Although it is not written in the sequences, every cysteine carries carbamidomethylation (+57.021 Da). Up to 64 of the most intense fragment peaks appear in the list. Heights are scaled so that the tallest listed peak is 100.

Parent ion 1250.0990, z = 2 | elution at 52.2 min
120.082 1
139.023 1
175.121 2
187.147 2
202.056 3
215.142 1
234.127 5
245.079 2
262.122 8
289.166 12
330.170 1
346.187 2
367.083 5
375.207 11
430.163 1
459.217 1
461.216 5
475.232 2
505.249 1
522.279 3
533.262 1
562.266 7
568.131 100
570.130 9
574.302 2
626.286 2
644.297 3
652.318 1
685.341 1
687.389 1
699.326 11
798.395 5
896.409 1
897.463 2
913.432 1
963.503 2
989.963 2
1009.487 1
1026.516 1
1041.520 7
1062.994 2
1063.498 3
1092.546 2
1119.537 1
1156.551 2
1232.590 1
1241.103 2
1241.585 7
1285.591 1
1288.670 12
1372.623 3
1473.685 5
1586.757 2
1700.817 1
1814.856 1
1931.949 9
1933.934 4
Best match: NFIFYNNLTSEDGSVVHTGDNR (very high)
Modified residues: none
Theoretical neutral mass: 2498.1462 Da
Intensity explained: 40%
Bonds covered: 18 of 21
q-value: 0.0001
From protein: TerD family protein (RAK27_13135, A0AAW9K4D5)
Protein positions: 60-81
Species: Carnobacterium maltaromaticum
Observed mass: 2498.183 Da
Assigned peaks: [(175.121, "y1+"), (289.166, "y2+"), (461.216, "y4+"), (562.266, "y5+"), (699.326, "y6+"), (798.395, "y7+"), (897.463, "y8+"), (1041.520, "y10+"), (1156.551, "y11+"), (1285.591, "y12+"), (1372.623, "y13+"), (1473.685, "y14+"), (1586.757, "y15+"), (1700.817, "y16+"), (1814.856, "y17+"), (1062.994, "y19++"), (1119.537, "y20++"), (262.122, "b2+"), (375.207, "b3+"), (522.279, "b4+"), (685.341, "b5+"), (913.432, "b7+"), (1026.516, "b8+"), (505.249, "b4-NH3+"), (896.409, "b7-NH3+"), (1009.487, "b8-NH3+"), (234.127, "a2+"), (1241.585, "prec-NH3++"), (120.082, "imm(F)"), (1063.498, "y19++ isotope")]

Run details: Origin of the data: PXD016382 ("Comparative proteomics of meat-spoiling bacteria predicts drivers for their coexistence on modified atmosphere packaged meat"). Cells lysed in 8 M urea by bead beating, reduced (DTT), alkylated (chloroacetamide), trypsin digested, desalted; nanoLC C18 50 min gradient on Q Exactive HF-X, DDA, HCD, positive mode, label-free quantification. Experimental condition: material: bacterial cells; medium: meat simulation medium; time: exponential growth phase. The proteins were cleaved with trypsin. Acquired on Q Exactive HF-X with HCD.